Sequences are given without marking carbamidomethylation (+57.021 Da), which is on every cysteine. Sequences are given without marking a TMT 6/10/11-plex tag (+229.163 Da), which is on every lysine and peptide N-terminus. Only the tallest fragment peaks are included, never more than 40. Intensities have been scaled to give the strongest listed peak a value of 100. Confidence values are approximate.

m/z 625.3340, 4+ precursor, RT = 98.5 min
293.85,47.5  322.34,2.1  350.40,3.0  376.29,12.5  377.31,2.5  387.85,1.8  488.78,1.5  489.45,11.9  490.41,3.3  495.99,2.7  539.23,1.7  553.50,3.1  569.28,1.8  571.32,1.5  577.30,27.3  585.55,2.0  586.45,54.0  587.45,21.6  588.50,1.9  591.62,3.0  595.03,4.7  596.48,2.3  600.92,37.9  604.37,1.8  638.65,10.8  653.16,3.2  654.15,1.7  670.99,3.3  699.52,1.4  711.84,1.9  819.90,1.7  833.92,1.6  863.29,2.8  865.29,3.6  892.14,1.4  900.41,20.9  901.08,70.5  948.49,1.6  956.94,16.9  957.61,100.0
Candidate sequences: {"HEFMSDTNLSEHAAIPLK": "confident, 99%"}
Modified residues: only the fixed ones | Elemental formula: C105[13C]8H178N26[15N]2O33S | Theoretical neutral mass: 2497.3041 Da | Mass error: +1.1 ppm | Intensity explained: 58% | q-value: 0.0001
Matched peaks:
y3++ 293.85
b3++ 322.34
y4++ 350.40
y1 376.29
y1 isotope 377.31
y2 489.45
y2 isotope 490.41
b12+++ 553.50
b13+++ 577.30
y3 586.45
y3 isotope 587.45
b8++ 596.48
b14+++ 600.92
b15+++ 638.65
b9++ 653.16
y14++ 863.29
b13++ 865.29
b14++ 900.41
b15++ 956.94

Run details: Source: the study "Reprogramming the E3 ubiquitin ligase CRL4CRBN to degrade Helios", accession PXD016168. Taxonomy: Homo sapiens. For digestion, trypsin was used. Measured on Orbitrap Fusion Lumos (CID). Fragment masses are of low resolution, good to about 0.5 m/z.